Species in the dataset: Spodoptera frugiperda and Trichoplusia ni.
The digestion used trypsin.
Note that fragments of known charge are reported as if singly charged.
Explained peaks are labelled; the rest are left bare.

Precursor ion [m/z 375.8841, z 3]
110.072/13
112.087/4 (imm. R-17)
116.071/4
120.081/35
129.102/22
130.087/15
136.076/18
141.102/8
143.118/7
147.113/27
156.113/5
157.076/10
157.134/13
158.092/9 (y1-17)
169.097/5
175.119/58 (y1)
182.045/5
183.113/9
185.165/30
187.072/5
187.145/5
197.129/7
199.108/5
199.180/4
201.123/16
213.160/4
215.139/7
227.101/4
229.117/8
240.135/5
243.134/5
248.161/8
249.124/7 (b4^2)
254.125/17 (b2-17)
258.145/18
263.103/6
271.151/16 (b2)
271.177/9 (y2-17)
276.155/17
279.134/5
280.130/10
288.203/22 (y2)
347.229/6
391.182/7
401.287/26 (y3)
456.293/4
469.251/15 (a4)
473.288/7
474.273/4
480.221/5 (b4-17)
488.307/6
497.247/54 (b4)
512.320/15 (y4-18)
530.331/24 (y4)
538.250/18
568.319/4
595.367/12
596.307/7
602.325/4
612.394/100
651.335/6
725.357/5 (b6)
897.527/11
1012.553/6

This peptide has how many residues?
Residue count: 9.

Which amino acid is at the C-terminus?
It is arginine (R).

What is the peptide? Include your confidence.
NRPEVEILR [high]

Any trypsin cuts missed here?
Missed cleavages: none.

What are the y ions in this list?
y1, y2, y3 and y4.

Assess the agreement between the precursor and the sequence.
The deviation from the calculated m/z of 375.8840 is +0.2 ppm.

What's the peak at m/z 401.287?
Peak at m/z 401.287, assigned y3: the last 3 residues (ILR), charge 1+.